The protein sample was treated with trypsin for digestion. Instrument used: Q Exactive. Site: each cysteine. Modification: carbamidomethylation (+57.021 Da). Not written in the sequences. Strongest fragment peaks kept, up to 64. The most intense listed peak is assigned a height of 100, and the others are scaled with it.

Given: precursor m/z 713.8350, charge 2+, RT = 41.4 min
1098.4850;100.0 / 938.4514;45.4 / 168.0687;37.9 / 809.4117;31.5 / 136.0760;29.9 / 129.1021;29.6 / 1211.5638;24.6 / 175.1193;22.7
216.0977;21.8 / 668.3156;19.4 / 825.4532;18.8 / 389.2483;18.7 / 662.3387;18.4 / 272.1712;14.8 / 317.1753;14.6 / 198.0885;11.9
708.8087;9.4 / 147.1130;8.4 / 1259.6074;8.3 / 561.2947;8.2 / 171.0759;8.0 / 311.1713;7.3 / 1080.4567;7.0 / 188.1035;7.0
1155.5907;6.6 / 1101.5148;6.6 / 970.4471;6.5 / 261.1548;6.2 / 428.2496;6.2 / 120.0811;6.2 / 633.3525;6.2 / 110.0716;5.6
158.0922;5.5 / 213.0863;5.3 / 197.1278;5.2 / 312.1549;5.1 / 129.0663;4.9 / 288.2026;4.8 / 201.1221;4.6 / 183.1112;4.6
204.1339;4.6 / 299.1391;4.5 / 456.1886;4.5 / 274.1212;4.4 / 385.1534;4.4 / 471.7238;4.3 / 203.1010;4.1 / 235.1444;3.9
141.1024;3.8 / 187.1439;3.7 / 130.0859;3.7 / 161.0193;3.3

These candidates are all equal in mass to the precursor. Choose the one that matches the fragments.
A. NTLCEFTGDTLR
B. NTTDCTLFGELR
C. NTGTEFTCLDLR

Answer: A

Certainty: 99%
Assigned peaks: 120.0811 [F immonium] | 158.0922 [y1-NH3] | 175.1193 [y1] | 188.1035 [a2] | 198.0885 [b2-H2O] | 216.0977 [b2] | 274.1212 [LC internal] | 288.2026 [y2] | 311.1713 [b3-H2O] | 312.1549 [b3-NH3] | 389.2483 [y3] | 561.2947 [y5] | 662.3387 [y6] | 809.4117 [y7] | 938.4514 [y8] | 1080.4567 [y9-H2O] | 1098.4850 [y9] | 1211.5638 [y10]